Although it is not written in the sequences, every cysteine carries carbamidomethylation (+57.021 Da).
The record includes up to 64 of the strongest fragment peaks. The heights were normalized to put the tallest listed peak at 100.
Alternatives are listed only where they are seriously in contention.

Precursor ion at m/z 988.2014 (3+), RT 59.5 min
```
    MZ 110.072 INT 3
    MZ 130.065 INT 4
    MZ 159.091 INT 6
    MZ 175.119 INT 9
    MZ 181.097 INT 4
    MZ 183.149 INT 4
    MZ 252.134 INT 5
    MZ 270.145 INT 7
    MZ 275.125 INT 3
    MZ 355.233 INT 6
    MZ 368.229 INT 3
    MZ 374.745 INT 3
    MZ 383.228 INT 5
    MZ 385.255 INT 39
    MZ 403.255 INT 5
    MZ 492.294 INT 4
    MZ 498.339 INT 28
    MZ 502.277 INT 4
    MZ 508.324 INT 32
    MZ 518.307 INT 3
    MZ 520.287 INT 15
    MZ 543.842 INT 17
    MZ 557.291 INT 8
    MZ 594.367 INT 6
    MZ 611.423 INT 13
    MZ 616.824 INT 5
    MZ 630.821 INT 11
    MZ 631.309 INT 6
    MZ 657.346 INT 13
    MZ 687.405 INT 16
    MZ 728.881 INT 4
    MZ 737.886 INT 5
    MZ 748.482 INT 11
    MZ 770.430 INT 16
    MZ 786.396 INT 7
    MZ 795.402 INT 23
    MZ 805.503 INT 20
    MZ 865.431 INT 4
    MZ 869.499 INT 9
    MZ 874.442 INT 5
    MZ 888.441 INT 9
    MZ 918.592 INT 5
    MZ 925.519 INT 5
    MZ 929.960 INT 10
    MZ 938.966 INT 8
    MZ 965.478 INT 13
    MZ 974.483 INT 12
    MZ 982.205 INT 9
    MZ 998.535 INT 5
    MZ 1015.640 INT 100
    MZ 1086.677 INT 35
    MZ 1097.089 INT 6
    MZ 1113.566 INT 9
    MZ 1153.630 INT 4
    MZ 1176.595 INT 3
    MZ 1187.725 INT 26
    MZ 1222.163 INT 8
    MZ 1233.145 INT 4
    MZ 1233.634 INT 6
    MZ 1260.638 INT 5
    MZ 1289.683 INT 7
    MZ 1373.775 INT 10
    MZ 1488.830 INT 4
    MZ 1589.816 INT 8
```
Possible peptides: {"PTAIHHIVEDFLTDWTAPIGHILPLR": "99%"}
Chemical formula: C139H212N36O36
Theoretical neutral mass: 2961.5865 Da
Share of listed intensity explained: 92%
Bonds covered: 21 of 25
Neutral mass: 2961.582 Da
Fragment ions: immonium H at 110.07; immonium W at 159.09; y1 at 175.12; b2-H2O at 181.10; b3-H2O at 252.13; b3 at 270.15; int HH at 275.13; a4 at 355.23; y3-NH3 at 368.23; y6 2+ at 374.75; b4 at 383.23; y3 at 385.26; y7 2+ at 403.26; a5 at 492.29; y4 at 498.34; b5-H2O at 502.28; y9 2+ at 508.32; int PIGHI at 518.31; b5 at 520.29; y10 2+ at 543.84; b10 2+ at 557.29; y11 2+ at 594.37; y5 at 611.42; b11 2+ at 630.82; b6 at 657.35; y12 2+ at 687.41; b13-H2O 2+ at 728.88; b13 2+ at 737.89; y6 at 748.48; b7 at 770.43; b14-H2O 2+ at 786.40; b14 2+ at 795.40; y7 at 805.50; b8 at 869.50; b15 2+ at 888.44; y8 at 918.59; y16 2+ at 925.52; b16-H2O 2+ at 929.96; b16 2+ at 938.97; b17-H2O 2+ at 965.48; b17 2+ at 974.48; prec-H2O 3+ at 982.21; b9 at 998.54; y9 at 1015.64; y10 at 1086.68; y19 2+ at 1097.09; b10 at 1113.57; y20 2+ at 1153.63; b21 2+ at 1176.60; y11 at 1187.73; y21 2+ at 1222.16; b11 at 1260.64; b23 2+ at 1289.68; y13 at 1488.83

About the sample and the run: Derived from Homo sapiens. enzyme=trypsin. The fragments were produced by HCD.